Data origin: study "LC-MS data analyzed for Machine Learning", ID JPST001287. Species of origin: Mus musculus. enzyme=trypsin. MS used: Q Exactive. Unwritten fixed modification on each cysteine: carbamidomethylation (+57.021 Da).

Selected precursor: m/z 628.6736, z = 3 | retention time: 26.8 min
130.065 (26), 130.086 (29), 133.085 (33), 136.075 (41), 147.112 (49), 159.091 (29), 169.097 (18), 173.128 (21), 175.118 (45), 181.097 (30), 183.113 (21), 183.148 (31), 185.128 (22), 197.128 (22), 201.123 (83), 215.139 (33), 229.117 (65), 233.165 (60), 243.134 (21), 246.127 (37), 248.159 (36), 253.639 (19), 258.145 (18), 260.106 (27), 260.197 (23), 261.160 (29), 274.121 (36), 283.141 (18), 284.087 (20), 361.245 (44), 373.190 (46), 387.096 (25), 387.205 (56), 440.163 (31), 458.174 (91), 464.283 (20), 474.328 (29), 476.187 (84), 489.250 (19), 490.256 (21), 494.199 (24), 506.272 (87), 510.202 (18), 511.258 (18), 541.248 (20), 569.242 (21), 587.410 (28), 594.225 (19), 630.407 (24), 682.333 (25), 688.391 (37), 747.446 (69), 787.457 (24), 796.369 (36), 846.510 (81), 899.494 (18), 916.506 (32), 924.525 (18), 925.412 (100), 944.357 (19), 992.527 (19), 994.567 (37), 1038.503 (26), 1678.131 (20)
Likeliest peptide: SGTHWLNEIVCLILTK - confident, 99%
Mods: only the fixed ones | Elemental formula: C85H138N22O24S | Error: +0.8 ppm | Intensity explained: 32% | Cleavages seen: 11 of 15
Ion assignments:
  925.412 b8+
  846.510 y7+
  747.446 y6+
  387.205 internal-CLI
  147.112 y1+
  373.190 internal-IVC
  361.245 y3+
  248.159 y2+
  796.369 b7+
  159.091 imm W
  130.086 y1-NH3+
  474.328 y4+
  587.410 y5+
  1038.503 b9+
  682.333 b6+
  569.242 b5+
  541.248 a5+